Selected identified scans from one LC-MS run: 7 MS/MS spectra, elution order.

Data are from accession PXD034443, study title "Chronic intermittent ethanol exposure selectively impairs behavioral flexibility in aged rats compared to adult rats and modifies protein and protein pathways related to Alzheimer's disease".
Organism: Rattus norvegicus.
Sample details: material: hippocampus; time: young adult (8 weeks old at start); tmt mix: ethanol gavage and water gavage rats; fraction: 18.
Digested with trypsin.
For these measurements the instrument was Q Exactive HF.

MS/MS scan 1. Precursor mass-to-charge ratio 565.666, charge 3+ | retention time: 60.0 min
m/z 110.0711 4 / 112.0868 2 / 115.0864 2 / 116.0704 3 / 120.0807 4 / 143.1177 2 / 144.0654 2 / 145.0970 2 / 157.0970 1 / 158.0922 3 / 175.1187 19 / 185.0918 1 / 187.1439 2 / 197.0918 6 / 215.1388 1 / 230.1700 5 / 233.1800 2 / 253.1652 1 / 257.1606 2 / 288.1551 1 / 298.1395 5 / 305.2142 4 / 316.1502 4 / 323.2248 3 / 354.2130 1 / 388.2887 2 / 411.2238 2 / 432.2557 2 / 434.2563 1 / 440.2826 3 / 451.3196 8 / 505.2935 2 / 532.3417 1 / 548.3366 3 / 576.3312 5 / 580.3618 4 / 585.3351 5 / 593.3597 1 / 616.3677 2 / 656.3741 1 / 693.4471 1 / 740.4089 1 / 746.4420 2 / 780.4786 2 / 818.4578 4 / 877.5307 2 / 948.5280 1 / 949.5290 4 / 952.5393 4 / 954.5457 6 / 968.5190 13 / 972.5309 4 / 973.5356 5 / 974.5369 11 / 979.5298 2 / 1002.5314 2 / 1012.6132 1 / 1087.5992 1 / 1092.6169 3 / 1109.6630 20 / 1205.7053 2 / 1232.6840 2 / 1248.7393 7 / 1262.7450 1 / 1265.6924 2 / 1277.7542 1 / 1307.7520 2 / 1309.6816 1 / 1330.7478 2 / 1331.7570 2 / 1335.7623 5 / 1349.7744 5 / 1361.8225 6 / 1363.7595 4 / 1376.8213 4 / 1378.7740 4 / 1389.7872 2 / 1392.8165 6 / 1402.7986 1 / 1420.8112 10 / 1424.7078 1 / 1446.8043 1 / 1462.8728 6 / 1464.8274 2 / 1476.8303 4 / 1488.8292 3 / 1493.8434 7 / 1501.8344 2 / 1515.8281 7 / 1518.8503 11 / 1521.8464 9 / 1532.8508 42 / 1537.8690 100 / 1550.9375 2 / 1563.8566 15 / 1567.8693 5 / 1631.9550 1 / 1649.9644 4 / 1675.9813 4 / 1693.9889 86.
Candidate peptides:
1) [TMTpro]-EAALEPSLEK[TMTpro]: 90%
Formula: C63[13C]14H129N13[15N]4O24
Backbone bonds with an ion: 8 of 9
From protein: Growth hormone-inducible transmembrane protein (Ghitm, Q5XIA8)
Position in protein: 65-74
Ions assigned: tag ion (305.2142), b1 (434.2563), y1 (451.3196), b2 (505.2935), a3 (548.3366), b3 (576.3312), y2 (580.3618), y3 (693.4471), y4 (780.4786), b5 (818.4578), y5 (877.5307)

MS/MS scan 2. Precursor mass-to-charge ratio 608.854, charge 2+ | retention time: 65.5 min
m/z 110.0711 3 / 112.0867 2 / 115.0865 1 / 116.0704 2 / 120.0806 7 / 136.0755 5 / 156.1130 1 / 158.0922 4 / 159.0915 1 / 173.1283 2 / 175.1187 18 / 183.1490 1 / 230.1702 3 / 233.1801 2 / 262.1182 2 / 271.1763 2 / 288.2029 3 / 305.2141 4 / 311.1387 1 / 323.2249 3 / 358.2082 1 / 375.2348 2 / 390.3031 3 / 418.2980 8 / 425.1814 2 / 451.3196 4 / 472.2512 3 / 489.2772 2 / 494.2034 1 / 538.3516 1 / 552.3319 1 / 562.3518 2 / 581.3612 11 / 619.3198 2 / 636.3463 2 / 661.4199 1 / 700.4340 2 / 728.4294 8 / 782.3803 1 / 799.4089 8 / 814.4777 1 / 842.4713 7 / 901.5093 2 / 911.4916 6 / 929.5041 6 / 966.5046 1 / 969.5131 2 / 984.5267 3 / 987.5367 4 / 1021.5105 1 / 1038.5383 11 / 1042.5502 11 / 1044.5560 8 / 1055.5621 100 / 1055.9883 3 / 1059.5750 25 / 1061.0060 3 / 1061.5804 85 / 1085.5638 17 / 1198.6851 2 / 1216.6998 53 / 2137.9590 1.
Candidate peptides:
1) [TMTpro]-LYFNSLR: 99%
Formula: C51[13C]7H90N12[15N]2O14
Backbone bonds with an ion: 6 of 6
From protein: [Pyruvate dehydrogenase [acetyl-transferring]]-phosphatase 1, mitochondrial (Pdp1, O88483)
Position in protein: 207-213
Ions assigned: imm. R-NH3 (112.0867), imm. F (120.0806), imm. Y (136.0755), y1-NH3 (158.0922), y1 (175.1187), y2-NH3 (271.1763), y2 (288.2029), tag ion (305.2141), y3-NH3 (358.2082), y3 (375.2348), a1 (390.3031), b1 (418.2980), internal YFN (425.1814), y4-NH3 (472.2512), y4 (489.2772), b2 (581.3612), y5-NH3 (619.3198), y5 (636.3463), a3 (700.4340), b3 (728.4294), y6-NH3 (782.3803), y6 (799.4089), a4 (814.4777), b4 (842.4713), a5 (901.5093), b5-H2O (911.4916), b5 (929.5041), precursor (1216.6998)

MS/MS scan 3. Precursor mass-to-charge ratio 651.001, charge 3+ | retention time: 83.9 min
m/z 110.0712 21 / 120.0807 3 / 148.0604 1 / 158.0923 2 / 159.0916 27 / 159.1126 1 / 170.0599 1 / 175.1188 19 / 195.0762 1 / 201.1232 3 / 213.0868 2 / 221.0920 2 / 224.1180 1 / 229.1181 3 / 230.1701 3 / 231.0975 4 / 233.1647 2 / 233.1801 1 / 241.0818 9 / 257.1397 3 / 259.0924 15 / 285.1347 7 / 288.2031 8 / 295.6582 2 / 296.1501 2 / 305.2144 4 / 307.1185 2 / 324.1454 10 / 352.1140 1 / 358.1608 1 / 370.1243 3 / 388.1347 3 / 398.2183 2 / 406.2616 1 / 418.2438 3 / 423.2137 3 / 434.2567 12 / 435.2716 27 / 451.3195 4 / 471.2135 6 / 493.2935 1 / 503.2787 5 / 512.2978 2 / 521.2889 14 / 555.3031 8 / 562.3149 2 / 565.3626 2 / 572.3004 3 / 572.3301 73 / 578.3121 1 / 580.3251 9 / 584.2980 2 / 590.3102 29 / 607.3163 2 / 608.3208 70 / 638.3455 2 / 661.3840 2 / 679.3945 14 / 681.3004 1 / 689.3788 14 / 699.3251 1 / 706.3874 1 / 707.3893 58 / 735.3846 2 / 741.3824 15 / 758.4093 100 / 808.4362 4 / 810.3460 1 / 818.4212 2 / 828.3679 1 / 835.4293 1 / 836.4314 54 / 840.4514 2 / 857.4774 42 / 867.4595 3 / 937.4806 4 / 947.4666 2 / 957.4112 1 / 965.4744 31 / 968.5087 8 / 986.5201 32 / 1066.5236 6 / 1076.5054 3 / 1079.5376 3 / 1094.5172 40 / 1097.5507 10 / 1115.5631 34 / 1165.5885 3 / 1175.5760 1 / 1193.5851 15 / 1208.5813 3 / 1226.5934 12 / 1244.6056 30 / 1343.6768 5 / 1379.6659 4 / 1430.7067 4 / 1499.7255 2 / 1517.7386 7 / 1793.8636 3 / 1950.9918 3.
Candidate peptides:
1) [TMTpro]-ESSVEEEVWHFLR: 99%
Formula: C82[13C]7H132N20[15N]2O27
Backbone bonds with an ion: 12 of 12
Ions assigned: imm. H (110.0712), imm. F (120.0807), y1-NH3 (158.0923), imm. W (159.0916), y1 (175.1188), internal VE-CO (201.1232), internal VE (229.1181), internal EE-CO (231.0975), internal EE-H2O (241.0818), internal HF-CO (257.1397), internal EE (259.0924), internal HF (285.1347), y2 (288.2031), internal WH-CO (296.1501), tag ion (305.2144), internal WH (324.1454), internal VEE (358.1608), internal EEE-H2O (370.1243), internal EEE (388.1347), internal HFL (398.2183), a1 (406.2616), y3-NH3 (418.2438), internal VWH (423.2137), b1 (434.2567), y3 (435.2716), internal WHF (471.2135), a2 (493.2935), b2-H2O (503.2787), b2 (521.2889), y4-NH3 (555.3031), y4 (572.3301), a3 (580.3251), internal WHFL (584.2980), b3-H2O (590.3102), b3 (608.3208), a4 (679.3945), b4-H2O (689.3788), b4 (707.3893), y5-NH3 (741.3824), y5 (758.4093), a5 (808.4362), b5-H2O (818.4212), b5 (836.4314), y6-NH3 (840.4514), y6 (857.4774), a6 (937.4806), b6-H2O (947.4666), b6 (965.4744), y7-H2O (968.5087), y7 (986.5201), a7 (1066.5236), b7-H2O (1076.5054), b7 (1094.5172), y8-H2O (1097.5507), y8 (1115.5631), a8 (1165.5885), b8-H2O (1175.5760), b8 (1193.5851), y9-H2O (1226.5934), y9 (1244.6056), y10 (1343.6768), b9 (1379.6659), y11 (1430.7067), y12-H2O (1499.7255), y12 (1517.7386), precursor (1950.9918)

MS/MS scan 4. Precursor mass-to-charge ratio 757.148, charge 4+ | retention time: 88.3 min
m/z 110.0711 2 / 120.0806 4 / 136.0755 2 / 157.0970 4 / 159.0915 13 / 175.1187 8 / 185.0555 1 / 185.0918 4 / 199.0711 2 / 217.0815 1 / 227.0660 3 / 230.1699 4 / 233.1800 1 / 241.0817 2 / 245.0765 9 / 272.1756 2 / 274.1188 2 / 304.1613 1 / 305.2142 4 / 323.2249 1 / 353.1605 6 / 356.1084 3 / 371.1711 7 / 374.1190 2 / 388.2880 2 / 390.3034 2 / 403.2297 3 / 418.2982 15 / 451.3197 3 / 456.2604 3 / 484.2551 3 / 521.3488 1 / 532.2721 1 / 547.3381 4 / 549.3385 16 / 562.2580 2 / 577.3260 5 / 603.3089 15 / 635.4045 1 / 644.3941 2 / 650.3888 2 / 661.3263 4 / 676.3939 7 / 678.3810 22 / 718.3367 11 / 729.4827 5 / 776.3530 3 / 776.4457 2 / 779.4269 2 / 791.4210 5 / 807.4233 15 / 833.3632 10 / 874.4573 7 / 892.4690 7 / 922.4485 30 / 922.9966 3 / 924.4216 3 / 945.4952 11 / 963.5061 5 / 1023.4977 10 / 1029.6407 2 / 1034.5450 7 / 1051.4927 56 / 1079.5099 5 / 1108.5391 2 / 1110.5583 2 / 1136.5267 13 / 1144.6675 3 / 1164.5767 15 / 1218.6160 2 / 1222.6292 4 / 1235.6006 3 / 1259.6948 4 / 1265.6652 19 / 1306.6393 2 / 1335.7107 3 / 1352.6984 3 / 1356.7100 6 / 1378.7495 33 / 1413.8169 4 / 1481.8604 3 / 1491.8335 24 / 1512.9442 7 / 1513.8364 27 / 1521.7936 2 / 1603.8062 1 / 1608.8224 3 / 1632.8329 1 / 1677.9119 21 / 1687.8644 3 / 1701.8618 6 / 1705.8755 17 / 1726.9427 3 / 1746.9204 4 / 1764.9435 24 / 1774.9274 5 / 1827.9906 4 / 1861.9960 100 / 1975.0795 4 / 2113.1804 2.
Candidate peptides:
1) [TMTpro]-LMEEDELPSWIIK[TMTpro]DDAEVER: 99%
Formula: C121[13C]14H215N27[15N]4O44S
Backbone bonds with an ion: 19 of 19
Ions assigned: internal PS-CO (157.0970), imm. W (159.0915), y1 (175.1187), internal PS (185.0918), internal ED-CO (217.0815), internal ED-H2O (227.0660), internal ED (245.0765), internal SW (274.1188), y2 (304.1613), tag ion (305.2142), internal PSW-H2O (353.1605), internal EED-H2O (356.1084), internal PSW (371.1711), internal EED (374.1190), a1 (390.3034), y3 (403.2297), b1 (418.2982), internal LPSW (484.2551), a2 (521.3488), y4 (532.2721), b2 (549.3385), y5 (603.3089), a3 (650.3888), b3 (678.3810), y6 (718.3367), internal IK[TMTpro]DD (776.4457), a4 (779.4269), b4 (807.4233), y7 (833.3632), y12-NH3^2 (874.4573), b5 (922.4485), y13-NH3^2 (922.9966), a6 (1023.4977), internal PSWIIK[TMTpro] (1029.6407), b6 (1051.4927), b7 (1164.5767), y8 (1265.6652), b18-H2O^2 (1352.6984), y9 (1378.7495), y10 (1491.8335), y11 (1677.9119), y12-H2O (1746.9204), y12 (1764.9435), y13 (1861.9960), y14 (1975.0795)

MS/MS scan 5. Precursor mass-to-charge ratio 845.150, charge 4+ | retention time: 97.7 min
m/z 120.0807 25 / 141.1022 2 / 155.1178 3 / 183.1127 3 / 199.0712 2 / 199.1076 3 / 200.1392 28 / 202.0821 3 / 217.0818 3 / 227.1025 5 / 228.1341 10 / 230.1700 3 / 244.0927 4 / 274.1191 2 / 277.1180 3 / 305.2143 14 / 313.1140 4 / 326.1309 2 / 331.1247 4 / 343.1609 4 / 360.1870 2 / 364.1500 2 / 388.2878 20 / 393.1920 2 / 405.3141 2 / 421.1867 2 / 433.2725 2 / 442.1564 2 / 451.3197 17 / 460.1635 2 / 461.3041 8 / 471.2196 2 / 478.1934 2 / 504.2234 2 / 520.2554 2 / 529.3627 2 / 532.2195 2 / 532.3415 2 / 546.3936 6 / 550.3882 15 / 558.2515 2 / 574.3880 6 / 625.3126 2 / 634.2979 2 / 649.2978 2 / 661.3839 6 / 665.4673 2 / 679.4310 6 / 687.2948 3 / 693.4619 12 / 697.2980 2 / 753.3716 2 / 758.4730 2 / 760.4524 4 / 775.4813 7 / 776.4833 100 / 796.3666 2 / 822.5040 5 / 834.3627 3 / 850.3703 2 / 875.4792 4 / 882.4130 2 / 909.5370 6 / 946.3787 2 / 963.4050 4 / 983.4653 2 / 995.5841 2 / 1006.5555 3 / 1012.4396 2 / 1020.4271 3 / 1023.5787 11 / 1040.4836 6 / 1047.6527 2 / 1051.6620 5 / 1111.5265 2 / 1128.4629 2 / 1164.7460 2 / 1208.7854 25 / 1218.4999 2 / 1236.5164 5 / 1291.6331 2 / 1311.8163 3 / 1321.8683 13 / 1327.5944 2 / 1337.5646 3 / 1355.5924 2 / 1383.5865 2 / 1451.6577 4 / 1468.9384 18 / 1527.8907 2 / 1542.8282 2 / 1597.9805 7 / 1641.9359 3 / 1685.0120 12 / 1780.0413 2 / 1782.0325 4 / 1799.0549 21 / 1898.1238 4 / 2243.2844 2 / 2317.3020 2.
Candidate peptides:
1) [TMTpro]-QVEVDC[Carbamidomethyl]QQC[Carbamidomethyl]MLEILDTAGTEQFTAMR: 90%
Formula: C134[13C]7H230N36[15N]2O49S4
Backbone bonds with an ion: 14 of 25
Ions assigned: imm. F (120.0807), tag ion (305.2143), b1 (433.2725), b2 (532.3415), y5 (625.3126), b3 (661.3839), y6 (753.3716), b4 (760.4524), b5 (875.4792), y7 (882.4130), y8 (983.4653), y9 (1040.4836), y10 (1111.5265), b8 (1291.6331), y12 (1327.5944), b9 (1451.6577)

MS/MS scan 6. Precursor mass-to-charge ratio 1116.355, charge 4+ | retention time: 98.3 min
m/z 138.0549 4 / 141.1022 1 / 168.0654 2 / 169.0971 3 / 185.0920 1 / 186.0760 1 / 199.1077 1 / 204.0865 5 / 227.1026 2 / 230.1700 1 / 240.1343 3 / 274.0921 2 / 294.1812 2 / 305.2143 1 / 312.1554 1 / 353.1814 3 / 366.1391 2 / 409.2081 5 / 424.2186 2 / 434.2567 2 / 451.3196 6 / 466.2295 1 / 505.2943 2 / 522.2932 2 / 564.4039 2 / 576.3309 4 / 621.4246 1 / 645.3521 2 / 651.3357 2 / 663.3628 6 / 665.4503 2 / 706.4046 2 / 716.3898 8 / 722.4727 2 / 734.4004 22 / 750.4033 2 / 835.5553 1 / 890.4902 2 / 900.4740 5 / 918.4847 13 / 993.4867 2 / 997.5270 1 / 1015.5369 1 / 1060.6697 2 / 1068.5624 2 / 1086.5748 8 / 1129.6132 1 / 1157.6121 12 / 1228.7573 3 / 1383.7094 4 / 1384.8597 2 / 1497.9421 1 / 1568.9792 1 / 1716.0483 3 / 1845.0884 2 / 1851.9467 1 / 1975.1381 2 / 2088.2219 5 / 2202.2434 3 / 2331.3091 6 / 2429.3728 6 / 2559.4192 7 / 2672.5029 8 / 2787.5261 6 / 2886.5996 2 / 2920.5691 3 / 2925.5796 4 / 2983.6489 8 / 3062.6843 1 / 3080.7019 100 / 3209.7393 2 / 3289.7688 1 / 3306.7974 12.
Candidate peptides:
1) [TMTpro]-EAASAPSPAAPEPPVDIEVQDLEEFALRPAPQGITIK[TMTpro]: 99%
Formula: C188[13C]14H323N45[15N]4O63
Backbone bonds with an ion: 23 of 36
From protein: Tubby protein homolog (Tub, O88808)
Position in protein: 229-265
Ions assigned: internal PAA (240.1343), internal PPV (294.1812), tag ion (305.2143), internal PVD (312.1554), internal APSP (353.1814), internal PPVD (409.2081), internal PSPAA (424.2186), b1 (434.2567), y1 (451.3196), internal PAAPE (466.2295), b2 (505.2943), internal PPVDI (522.2932), y2 (564.4039), b3 (576.3309), b4-H2O (645.3521), internal PPVDIE (651.3357), b4 (663.3628), y3 (665.4503), a5 (706.4046), b5-H2O (716.3898), b5 (734.4004), y5 (835.5553), a7 (890.4902), b7-H2O (900.4740), b7 (918.4847), b8-H2O (997.5270), b8 (1015.5369), y7 (1060.6697), b9-H2O (1068.5624), b9 (1086.5748), a10 (1129.6132), b10 (1157.6121), y9 (1228.7573), b12 (1383.7094), y10 (1384.8597), y11 (1497.9421), y12 (1568.9792), y13 (1716.0483), y14 (1845.0884), y17 (2202.2434), y19 (2429.3728), y25-NH3 (3062.6843)

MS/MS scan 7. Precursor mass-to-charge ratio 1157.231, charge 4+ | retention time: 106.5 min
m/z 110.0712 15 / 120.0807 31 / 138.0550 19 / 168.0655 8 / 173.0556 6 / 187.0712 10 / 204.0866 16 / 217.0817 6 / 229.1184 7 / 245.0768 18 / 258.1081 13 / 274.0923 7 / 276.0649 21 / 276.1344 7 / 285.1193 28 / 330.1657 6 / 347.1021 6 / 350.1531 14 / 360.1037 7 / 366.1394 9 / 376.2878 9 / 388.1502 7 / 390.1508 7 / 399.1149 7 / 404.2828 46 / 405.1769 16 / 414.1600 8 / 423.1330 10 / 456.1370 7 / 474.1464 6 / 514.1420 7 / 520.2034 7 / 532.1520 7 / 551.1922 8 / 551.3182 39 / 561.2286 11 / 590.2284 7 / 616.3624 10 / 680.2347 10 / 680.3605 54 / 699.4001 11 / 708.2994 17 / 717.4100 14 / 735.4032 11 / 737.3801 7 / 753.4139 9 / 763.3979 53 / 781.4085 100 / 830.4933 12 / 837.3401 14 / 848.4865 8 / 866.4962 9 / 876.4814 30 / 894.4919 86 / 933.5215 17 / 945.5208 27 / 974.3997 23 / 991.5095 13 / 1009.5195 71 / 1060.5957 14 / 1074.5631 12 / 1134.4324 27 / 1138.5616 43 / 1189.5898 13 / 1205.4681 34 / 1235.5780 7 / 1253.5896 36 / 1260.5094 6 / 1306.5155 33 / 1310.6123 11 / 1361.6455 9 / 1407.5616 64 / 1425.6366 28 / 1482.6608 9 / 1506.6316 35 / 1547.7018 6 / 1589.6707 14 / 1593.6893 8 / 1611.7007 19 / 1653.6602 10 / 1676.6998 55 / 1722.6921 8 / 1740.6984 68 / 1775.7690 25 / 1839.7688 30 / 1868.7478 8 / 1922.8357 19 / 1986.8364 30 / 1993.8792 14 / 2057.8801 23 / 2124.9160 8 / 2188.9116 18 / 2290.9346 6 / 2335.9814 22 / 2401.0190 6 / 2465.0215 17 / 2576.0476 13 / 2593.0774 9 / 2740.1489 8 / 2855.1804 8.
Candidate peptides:
1) [TMTpro]-VM[Oxidation]ETLDEDGDGEC[Carbamidomethyl]DFQEFMAFVSM[Oxidation]VTTAC[Carbamidomethyl]HEFFEHE: 99%
Formula: C192[13C]7H286N44[15N]2O71S5
Backbone bonds with an ion: 34 of 35
From protein: Protein S100-B (S100b, P04631)
Position in protein: 57-92
Ions assigned: imm. H (110.0712), imm. F (120.0807), internal DG (173.0556), internal GE (187.0712), internal DE-CO (217.0817), internal LD (229.1184), internal DE (245.0768), internal QE (258.1081), internal C[Carbamidomethyl]D (276.0649), internal FQ (276.1344), y2 (285.1193), internal TLD (330.1657), internal GEC[Carbamidomethyl] (347.1021), internal FMA (350.1531), internal DED (360.1037), a1 (376.2878), b1 (404.2828), internal FQE (405.1769), y3 (414.1600), internal C[Carbamidomethyl]DF (423.1330), internal DFQE (520.2034), internal C[Carbamidomethyl]DFQ (551.1922), b2 (551.3182), y4 (561.2286), b3-CH4SO (616.3624), b3 (680.3605), y5 (708.2994), b4-CH4SO (717.4100), a4 (753.4139), b4-H2O (763.3979), b4 (781.4085), b5-CH4SO (830.4933), y6 (837.3401), a5 (866.4962), b5-H2O (876.4814), b5 (894.4919), b6-CH4SO (945.5208), y7 (974.3997), b6-H2O (991.5095), b6 (1009.5195), b7-CH4SO (1074.5631), y8 (1134.4324), b7 (1138.5616), b8-CH4SO (1189.5898), y9 (1205.4681), b8-H2O (1235.5780), b8 (1253.5896), y10 (1306.5155), b9 (1310.6123), b10-CH4SO (1361.6455), y11 (1407.5616), b10 (1425.6366), b11 (1482.6608), y12 (1506.6316), b12-CH4SO (1547.7018), y13-CH4SO (1589.6707), b12-H2O (1593.6893), b12 (1611.7007), y13 (1653.6602), y14-CH4SO (1676.6998), y14-H2O (1722.6921), y14 (1740.6984), y15-CH4SO (1775.7690), y15 (1839.7688), b14-H2O (1868.7478), y16-CH4SO (1922.8357), y16 (1986.8364), y17-CH4SO (1993.8792), y17 (2057.8801), y18-CH4SO (2124.9160), y18 (2188.9116), b17 (2290.9346), y19 (2335.9814), y20-CH4SO (2401.0190), y20 (2465.0215), y21-NH3 (2576.0476), y21 (2593.0774), y22 (2740.1489), y23 (2855.1804)